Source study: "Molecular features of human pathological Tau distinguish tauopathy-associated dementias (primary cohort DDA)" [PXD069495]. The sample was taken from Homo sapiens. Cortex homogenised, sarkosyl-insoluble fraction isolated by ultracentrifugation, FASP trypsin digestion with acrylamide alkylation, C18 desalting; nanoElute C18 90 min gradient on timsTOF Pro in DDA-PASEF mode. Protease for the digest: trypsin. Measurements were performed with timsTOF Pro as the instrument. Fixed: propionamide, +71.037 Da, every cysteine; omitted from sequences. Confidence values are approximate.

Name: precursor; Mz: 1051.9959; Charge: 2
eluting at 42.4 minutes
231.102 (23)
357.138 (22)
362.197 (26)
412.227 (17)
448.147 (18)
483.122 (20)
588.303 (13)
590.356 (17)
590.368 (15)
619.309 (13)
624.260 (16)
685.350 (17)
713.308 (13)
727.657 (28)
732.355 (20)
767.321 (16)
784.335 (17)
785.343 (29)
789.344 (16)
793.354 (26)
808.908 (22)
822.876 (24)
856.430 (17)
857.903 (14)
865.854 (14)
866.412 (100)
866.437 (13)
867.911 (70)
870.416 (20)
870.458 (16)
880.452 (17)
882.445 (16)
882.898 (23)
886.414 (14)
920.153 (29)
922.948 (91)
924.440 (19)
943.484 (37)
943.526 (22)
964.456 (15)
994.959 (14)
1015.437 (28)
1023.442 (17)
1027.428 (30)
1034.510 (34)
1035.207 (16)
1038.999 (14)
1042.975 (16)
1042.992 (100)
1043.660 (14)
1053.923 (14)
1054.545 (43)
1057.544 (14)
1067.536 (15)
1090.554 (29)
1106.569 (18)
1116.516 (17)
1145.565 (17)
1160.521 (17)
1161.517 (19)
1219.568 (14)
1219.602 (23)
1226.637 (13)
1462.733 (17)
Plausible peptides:
- EELPGDSGVEFTHDESVKK (0.80)
Precursor neutral mass: 2101.977 Da
Matched peaks:
231.102 (23) (a2)
357.138 (22) (?)
362.197 (26) (?)
412.227 (17) (?)
448.147 (18) (?)
483.122 (20) (?)
588.303 (13) (?)
590.356 (17) (y5)
590.368 (15) (?)
619.309 (13) (?)
624.260 (16) (?)
685.350 (17) (?)
713.308 (13) (?)
727.657 (28) (?)
732.355 (20) (?)
767.321 (16) (b8-H2O)
784.335 (17) (?)
785.343 (29) (b8)
789.344 (16) (?)
793.354 (26) (?)
808.908 (22) (?)
822.876 (24) (?)
856.430 (17) (?)
857.903 (14) (y16-NH3++)
865.854 (14) (?)
866.412 (100) (y16++)
866.437 (13) (?)
867.911 (70) (?)
870.416 (20) (?)
870.458 (16) (?)
880.452 (17) (?)
882.445 (16) (?)
882.898 (23) (?)
886.414 (14) (?)
920.153 (29) (?)
922.948 (91) (y17++)
924.440 (19) (?)
943.484 (37) (y8)
943.526 (22) (?)
964.456 (15) (?)
994.959 (14) (?)
1015.437 (28) (?)
1023.442 (17) (?)
1027.428 (30) (?)
1034.510 (34) (?)
1035.207 (16) (?)
1038.999 (14) (?)
1042.975 (16) (?)
1042.992 (100) (parent-H2O++)
1043.660 (14) (?)
1053.923 (14) (?)
1054.545 (43) (?)
1057.544 (14) (?)
1067.536 (15) (?)
1090.554 (29) (y9)
1106.569 (18) (?)
1116.516 (17) (?)
1145.565 (17) (?)
1160.521 (17) (b11)
1161.517 (19) (b11 13C)
1219.568 (14) (?)
1219.602 (23) (y10)
1226.637 (13) (?)
1462.733 (17) (y13)